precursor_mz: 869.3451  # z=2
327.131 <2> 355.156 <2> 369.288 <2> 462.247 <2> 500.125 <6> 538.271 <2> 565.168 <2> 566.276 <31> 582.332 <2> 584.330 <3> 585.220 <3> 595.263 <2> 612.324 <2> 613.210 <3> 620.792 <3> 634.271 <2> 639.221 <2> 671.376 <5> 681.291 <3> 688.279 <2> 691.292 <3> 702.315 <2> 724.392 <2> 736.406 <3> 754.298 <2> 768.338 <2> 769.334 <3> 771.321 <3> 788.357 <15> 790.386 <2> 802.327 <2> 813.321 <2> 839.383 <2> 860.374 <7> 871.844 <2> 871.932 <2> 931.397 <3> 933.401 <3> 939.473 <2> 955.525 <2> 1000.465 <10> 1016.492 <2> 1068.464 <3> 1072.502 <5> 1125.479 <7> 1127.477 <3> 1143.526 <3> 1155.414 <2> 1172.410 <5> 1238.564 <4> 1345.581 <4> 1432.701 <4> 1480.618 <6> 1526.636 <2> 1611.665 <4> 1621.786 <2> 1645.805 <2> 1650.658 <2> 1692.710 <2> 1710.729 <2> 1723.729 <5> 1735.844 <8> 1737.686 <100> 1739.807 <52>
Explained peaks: 566.28 = y4, 768.34 = y6, 931.40 = y7, 1068.46 = y8, 1125.48 = y9, 1238.56 = y10, 500.13 = b3, 613.21 = b4, 1172.41 = b9, 585.22 = a4, 1737.69 = precursor
Shortlist: {"C[+119.0041]NYLGHYSDPMYR": "85%", "anything else": "15%"}
Molecular formula: C74H104N20O23S3 | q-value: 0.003 | From protein: Thrombospondin-1 (THBS1, P07996) | Neutral mass: 1736.676 Da

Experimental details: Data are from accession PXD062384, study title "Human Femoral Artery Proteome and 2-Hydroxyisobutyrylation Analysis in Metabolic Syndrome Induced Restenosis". The sample under study is from Homo sapiens. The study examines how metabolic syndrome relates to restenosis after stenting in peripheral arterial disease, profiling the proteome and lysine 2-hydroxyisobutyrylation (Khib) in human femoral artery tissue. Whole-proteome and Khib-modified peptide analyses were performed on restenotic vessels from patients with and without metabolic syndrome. For digestion, trypsin was used. The instrument used was timsTOF Pro. Charge deconvolution was applied to those fragments whose charge was readable.